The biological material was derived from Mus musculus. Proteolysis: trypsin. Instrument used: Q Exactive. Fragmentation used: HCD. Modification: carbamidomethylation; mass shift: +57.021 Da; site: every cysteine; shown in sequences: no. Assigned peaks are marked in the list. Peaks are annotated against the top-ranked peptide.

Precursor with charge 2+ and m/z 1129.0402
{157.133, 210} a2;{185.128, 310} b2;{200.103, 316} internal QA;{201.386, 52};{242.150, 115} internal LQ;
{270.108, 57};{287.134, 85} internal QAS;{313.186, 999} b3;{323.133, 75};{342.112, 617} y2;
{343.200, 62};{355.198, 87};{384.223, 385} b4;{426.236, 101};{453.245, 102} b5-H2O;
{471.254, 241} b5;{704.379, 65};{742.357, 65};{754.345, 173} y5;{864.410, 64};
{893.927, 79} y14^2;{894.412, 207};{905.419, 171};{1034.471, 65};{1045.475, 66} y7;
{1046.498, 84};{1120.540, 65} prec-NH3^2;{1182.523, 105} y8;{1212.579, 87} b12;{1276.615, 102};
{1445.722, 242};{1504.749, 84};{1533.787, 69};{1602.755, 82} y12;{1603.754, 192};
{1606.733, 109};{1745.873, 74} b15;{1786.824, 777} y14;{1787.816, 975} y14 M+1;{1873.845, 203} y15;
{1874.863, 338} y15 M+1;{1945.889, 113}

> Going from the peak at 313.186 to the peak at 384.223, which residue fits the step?
The residue matching the gap of 71.037 is alanine (A), residue mass 71.037.

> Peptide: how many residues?
Its length is 19 residues.

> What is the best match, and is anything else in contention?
{"ALQASPSSGYLHYQK[GG]GLCY": "99%"}

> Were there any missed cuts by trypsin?
Zero.

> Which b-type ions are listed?
b2, b3, b4, b5, b12 and b15.

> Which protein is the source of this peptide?
Antiviral innate immune response effector IFIT1 (Ifit1, Q64282), residues 268 to 286.

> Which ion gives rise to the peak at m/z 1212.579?
m/z 1212.579 is due to b12, that is, the first 12 residues (ALQASPSSGYLH), charge 1+.